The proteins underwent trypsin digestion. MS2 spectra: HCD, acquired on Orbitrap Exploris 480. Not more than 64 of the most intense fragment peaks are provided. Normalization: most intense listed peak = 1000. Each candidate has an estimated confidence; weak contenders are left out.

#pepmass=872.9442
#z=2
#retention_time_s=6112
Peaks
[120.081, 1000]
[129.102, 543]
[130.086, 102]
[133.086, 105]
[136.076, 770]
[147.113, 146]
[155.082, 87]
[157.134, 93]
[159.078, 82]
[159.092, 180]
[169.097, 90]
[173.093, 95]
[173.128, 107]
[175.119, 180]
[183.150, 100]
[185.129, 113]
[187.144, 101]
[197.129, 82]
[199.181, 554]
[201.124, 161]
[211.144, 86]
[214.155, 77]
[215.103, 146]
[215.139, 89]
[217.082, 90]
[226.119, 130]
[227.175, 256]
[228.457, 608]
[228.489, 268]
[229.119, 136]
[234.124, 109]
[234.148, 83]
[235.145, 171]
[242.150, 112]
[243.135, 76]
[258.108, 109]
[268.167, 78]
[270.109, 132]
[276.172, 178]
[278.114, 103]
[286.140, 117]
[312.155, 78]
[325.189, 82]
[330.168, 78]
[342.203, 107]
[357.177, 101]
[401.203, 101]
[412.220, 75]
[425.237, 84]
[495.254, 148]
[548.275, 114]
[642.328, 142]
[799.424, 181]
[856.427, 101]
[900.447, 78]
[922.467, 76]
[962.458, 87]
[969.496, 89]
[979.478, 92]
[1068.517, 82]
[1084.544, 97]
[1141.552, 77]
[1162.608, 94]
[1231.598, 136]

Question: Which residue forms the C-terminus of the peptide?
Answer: It is serine (S).

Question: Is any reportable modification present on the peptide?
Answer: None.

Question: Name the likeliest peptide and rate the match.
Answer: LLDTAFDLDVFKNFS, 99%

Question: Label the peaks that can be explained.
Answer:
120.081 immonium F
199.181 a2+
227.175 b2+
312.155 internal LDT-H2O
330.168 internal LDT
342.203 b3+
401.203 internal LDTA
425.237 b4-H2O+
495.254 y4+
642.328 y5+
856.427 y7+
969.496 y8+
1084.544 y9+
1231.598 y10+

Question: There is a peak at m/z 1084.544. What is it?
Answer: Assignment for m/z 1084.544: y9+, i.e. the last 9 residues (DLDVFKNFS), charge 1+.

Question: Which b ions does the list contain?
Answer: b2 and b3.

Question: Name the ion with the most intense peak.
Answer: m/z 120.081 is due to immonium F, that is, the immonium ion of phenylalanine.

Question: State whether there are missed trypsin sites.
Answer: 1 found, after K12.